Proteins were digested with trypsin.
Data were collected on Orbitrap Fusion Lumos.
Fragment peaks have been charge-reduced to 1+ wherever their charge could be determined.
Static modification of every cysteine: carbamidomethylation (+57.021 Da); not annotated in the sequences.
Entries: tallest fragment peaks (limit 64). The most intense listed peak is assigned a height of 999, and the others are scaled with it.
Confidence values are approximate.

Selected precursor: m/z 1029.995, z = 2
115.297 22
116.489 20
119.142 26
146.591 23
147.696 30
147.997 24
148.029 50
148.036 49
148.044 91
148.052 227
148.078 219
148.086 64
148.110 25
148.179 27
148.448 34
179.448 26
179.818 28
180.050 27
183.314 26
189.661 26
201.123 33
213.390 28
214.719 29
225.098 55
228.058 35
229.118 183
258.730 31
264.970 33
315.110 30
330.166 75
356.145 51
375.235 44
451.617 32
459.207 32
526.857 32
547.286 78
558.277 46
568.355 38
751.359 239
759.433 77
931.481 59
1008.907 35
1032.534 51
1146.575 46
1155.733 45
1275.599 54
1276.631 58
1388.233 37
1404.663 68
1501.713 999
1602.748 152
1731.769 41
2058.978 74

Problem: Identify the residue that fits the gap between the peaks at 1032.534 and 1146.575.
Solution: Gap: 114.041 | Match: asparagine (N) | Residue mass: 114.043

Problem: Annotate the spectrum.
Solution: 375.235: y_3 +LSR | 547.286: y_5 +GD | 759.433: y_7 +VI | 931.481: y_9 +GD | 1032.534: y_10 +T | 1146.575: y_11 +N | 1275.599: y_12 +E | 1404.663: y_13 +E | 1501.713: y_14 +P | 751.359: y_14^2 | 1602.748: y_15 +T | 229.118: b_2 +VE | 558.277: b_5 +VET | 201.123: a_2 | 2058.978: precursor | 330.166: int VET | 356.145: int PEE | 459.207: int EVET

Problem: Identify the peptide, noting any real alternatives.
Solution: VEVETPEENTGDVIGDLSR (prob. 0.99)